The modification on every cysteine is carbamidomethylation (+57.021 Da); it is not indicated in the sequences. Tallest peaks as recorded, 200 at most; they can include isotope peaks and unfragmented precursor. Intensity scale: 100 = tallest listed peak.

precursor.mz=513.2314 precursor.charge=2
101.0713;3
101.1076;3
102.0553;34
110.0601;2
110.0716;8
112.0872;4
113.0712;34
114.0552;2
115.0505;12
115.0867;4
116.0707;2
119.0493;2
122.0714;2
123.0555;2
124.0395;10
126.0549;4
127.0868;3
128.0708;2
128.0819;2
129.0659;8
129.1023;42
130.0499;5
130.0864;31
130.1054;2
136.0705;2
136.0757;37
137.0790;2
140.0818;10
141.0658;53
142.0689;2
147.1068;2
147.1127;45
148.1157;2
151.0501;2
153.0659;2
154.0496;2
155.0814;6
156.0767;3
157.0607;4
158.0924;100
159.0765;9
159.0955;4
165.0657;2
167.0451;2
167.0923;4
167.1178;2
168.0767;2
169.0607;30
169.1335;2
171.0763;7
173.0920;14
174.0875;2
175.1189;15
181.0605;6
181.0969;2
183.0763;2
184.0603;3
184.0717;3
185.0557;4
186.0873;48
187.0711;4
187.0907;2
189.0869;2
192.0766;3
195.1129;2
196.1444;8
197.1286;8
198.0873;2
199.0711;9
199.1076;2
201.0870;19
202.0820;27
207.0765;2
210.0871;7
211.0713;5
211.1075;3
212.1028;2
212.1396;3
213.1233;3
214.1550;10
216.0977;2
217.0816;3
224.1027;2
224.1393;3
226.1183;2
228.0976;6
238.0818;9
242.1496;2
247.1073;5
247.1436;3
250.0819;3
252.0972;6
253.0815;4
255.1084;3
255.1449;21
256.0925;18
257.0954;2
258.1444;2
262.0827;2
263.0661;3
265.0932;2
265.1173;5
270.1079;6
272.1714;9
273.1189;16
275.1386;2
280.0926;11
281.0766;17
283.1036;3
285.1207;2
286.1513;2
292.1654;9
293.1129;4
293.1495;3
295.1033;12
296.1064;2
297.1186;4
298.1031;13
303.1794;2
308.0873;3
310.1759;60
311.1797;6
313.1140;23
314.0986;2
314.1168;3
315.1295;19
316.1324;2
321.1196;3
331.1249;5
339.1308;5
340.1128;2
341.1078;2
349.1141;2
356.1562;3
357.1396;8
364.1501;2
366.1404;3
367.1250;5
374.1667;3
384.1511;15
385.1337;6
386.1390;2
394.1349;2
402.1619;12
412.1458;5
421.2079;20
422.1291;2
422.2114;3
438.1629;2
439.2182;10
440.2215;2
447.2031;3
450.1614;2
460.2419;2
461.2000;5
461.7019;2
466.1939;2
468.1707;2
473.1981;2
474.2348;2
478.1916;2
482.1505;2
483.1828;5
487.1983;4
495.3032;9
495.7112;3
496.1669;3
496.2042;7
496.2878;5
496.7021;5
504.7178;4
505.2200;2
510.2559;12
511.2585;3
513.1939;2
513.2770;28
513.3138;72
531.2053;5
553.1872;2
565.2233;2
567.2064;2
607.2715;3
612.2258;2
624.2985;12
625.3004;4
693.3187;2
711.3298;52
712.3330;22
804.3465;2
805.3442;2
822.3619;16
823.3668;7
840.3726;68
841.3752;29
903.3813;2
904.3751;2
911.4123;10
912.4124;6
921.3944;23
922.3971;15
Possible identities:
* NAESNAEYK, probability 99%
Theoretical neutral mass: 1024.4462 Da | Error: +2.0 ppm | Intensity explained: 56% | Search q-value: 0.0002 | From protein: Large ribosomal subunit protein uL22 (bma-rpl-17, A0A0K0JP61) | Location: 99-107
Peak identities: [(158.09, "a2"), (840.37, "y7"), (310.18, "y2"), (711.33, "y6"), (186.09, "b2"), (147.11, "y1"), (129.10, "y1-H2O"), (136.08, "immonium Y"), (102.06, "immonium E"), (130.09, "y1-NH3"), (169.06, "b2-NH3"), (841.38, "y7 iso1"), (202.08, "int. SN"), (313.11, "int. ESN-H2O"), (712.33, "y6 iso1"), (421.21, "y3-H2O"), (315.13, "b3"), (201.09, "int. AE"), (273.12, "int. SNA"), (822.36, "y7-H2O"), (384.15, "b4-H2O"), (173.09, "int. AE-CO"), (298.10, "b3-NH3"), (510.26, "y4"), (402.16, "b4"), (624.30, "y5"), (911.41, "y8"), (439.22, "y3"), (199.07, "int. ES-H2O"), (292.17, "y2-H2O"), (823.37, "y7-H2O iso1"), (311.18, "y2 iso1"), (912.41, "y8 iso1"), (385.13, "b4-NH3"), (331.12, "int. ESN"), (265.12, "int. EY-CO"), (159.10, "a2 iso1"), (625.30, "y5 iso1"), (297.12, "b3-H2O"), (293.11, "int. EY"), (504.72, "precursor-NH3^2"), (511.26, "y4 iso1"), (607.27, "y5-NH3"), (422.21, "y3-H2O iso1"), (374.17, "a4"), (447.20, "y8-H2O^2"), (184.07, "int. SN-H2O"), (217.08, "int. ES"), (255.11, "int. SNA-H2O"), (314.12, "int. ESN-H2O iso1"), (293.15, "y2-NH3"), (101.11, "immonium K"), (130.11, "y1-H2O iso1"), (174.09, "int. SN-CO"), (364.15, "int. AEY"), (183.08, "int. AE-H2O"), (693.32, "y6-H2O"), (505.22, "precursor-NH3^2 iso1"), (187.09, "b2 iso1"), (148.12, "y1 iso1"), (386.14, "b4-NH3 iso1"), (440.22, "y3 iso1"), (137.08, "immonium Y iso1"), (316.13, "b3 iso1"), (168.08, "b2-H2O"), (478.19, "int. NAEY"), (189.09, "int. ES-CO")]

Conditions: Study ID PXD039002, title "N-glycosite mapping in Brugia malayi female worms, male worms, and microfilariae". This one is from Brugia malayi. Experimental condition: material: microfilariae; time: microfilariae; treatment: PNGase F deglycosylation in 18O water; extract: total tryptic peptides (no enrichment). Cleaved with trypsin. Spectra were recorded on Q Exactive using HCD fragmentation.